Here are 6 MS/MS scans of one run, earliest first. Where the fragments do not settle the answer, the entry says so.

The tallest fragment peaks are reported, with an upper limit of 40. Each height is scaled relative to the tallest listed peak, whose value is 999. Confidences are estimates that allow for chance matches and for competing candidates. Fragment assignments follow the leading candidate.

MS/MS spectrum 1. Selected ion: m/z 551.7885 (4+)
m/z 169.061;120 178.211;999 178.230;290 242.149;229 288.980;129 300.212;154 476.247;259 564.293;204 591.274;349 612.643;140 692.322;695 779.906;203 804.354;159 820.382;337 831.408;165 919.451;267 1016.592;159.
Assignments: 476.247 [y4] | 591.274 [y5 +D] | 692.322 [y6 +T] | 820.382 [y7 +Q] | 919.451 [y8 +V] | 242.149 [b2 +IQ]
Top candidate: IQEFKPSNK(gg)VVQTDETAR (leaning); IQEFK(gg)PSNKVVQTDETAR (doubtful)
The site of the modification is ambiguous.

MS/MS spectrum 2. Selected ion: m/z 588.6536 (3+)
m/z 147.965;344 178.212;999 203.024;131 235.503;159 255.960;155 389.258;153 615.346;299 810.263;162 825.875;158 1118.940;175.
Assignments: 389.258 [y2 +K(gg)K] | 615.346 [y4 +PE]
Top candidate: KLDPGWNPQIPEK(gg)K (tentative); KLDPGWNPQIPEKK(gg) (doubtful)
The site of the modification is ambiguous.

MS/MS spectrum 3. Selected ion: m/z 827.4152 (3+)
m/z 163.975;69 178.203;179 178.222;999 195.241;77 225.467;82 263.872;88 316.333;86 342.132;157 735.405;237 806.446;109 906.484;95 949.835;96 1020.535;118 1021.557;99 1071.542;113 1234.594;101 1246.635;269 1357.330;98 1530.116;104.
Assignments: 735.405 [y7] | 806.446 [y8 +A] | 1020.535 [y10 +DV] | 1246.635 [y12 +PE] | 1071.542 [b10] | 1234.594 [b11 +Y] | 342.132 [int(PED)]
Top candidate: TATAK(gg)GIQGEYPEDVAPTVGFSK (tentative)

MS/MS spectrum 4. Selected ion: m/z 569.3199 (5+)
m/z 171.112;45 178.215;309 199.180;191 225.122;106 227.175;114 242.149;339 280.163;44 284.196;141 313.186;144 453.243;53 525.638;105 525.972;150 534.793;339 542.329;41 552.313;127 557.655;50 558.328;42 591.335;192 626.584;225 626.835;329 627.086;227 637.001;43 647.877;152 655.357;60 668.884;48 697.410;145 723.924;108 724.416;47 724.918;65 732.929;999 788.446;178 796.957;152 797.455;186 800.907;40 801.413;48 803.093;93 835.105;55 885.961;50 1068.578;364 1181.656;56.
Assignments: 800.907 [y14(2+)] | 885.961 [y16(2+) +AV] | 835.105 [y23(3+)] | 227.175 [b2 +LL] | 655.357 [y11-18(2+)] | 199.180 [a2] | 801.413 [y14(2+) isotope]
Top candidate: LLLPGELAKHAVSEGTKAVTKYTSSK(gg) (doubtful); LLLPGELAKHAVSEGTK(gg)AVTKYTSSK (doubtful); LLLPGELAKHAVSEGTKAVTK(gg)YTSSK (doubtful)
The site of the modification is ambiguous.

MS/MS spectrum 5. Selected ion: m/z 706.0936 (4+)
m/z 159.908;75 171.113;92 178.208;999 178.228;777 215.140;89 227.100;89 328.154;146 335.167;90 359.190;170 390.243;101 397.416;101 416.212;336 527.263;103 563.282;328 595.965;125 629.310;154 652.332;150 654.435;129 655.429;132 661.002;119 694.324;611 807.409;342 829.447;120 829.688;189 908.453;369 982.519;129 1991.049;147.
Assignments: 359.190 [y3 +PDK] | 416.212 [y4 +G] | 563.282 [y5 +F] | 694.324 [y6 +M] | 807.409 [y7 +I] | 908.453 [y8 +T] | 328.154 [b3 +TPE] | 527.263 [y9-18(2+)] | 171.113 [a2] | 215.140 [int(TI)]
Top candidate: TPELNLDQFHDK(gg)TPYTIMFGPDK (fairly confident)
Share of listed intensity explained: 42%

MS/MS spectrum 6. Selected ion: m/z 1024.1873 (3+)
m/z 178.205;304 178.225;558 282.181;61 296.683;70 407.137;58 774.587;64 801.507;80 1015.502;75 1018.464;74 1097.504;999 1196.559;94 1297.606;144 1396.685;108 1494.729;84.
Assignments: 1097.504 [y9] | 1196.559 [y10 +V] | 1297.606 [y11 +T] | 1396.685 [y12 +V]
Top candidate: EIAEAYLGK(gg)TVTNAVVTVPAYFNDSQR (tentative)

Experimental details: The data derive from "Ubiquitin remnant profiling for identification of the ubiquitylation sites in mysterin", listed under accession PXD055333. Species: Homo sapiens. Sample conditions: strain: HEK293T; material: cells; genotype: mysterin RING finger and RZ finger mutant (H4014N/H4509A) overexpression; extract: K-ε-GG ubiquitin remnant peptide enrichment. Cleaved with trypsin. These are HCD spectra acquired on Orbitrap Fusion Lumos.